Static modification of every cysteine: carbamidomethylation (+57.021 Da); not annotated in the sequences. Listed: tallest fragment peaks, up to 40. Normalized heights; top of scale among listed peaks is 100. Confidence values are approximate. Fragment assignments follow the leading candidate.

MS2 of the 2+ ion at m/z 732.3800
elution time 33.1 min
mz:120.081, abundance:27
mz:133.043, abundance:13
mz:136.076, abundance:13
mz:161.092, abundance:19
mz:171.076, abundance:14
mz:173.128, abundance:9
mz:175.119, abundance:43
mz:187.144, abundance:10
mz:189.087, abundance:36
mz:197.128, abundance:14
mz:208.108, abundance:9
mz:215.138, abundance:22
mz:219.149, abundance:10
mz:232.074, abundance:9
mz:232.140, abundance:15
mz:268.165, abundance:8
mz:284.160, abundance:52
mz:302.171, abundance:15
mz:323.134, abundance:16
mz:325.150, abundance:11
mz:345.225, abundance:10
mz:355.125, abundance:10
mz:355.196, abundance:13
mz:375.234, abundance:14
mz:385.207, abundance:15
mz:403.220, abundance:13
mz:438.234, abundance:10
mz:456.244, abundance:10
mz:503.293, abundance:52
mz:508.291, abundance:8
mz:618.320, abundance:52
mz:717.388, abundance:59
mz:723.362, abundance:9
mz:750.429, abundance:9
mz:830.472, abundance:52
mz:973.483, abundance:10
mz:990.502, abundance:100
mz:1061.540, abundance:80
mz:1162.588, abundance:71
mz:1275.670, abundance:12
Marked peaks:
175.119 → y1 +R
375.234 → y3 +SL
503.293 → y4 +Q
618.320 → y5 +D
717.388 → y6 +V
830.472 → y7 +L
990.502 → y8 +C
1061.540 → y9 +A
1162.588 → y10 +T
1275.670 → y11 +L
189.087 → b2 +TS
302.171 → b3 +L
403.220 → b4 +T
973.483 → y8-NH3
171.076 → b2-H2O
284.160 → b3-H2O
385.207 → b4-H2O
456.244 → b5-H2O
161.092 → a2
187.144 → internal LT-CO
197.128 → internal LT-H2O
215.138 → internal LT
232.074 → internal AC
133.043 → C(cam) immonium
Possible sequences:
1. TSLTACLVDQSLR | secure, 99%
Modified residues: only the fixed ones
Mass error: +0.3 ppm
Intensity explained: 81%
Bond coverage: 10 of 12
Precursor neutral mass: 1462.745 Da

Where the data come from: The origin of the sample is Homo sapiens. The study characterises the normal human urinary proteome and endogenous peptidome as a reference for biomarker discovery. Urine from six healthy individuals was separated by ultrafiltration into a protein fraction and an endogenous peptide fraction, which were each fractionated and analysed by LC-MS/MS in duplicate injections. Sample details: material: urine; clinical group: healthy; extract: protein fraction (ultrafiltration retentate, digested); fraction: fraction 3-5; method: LC-MS/MS, Q Exactive. MS2 fragmentation method: HCD.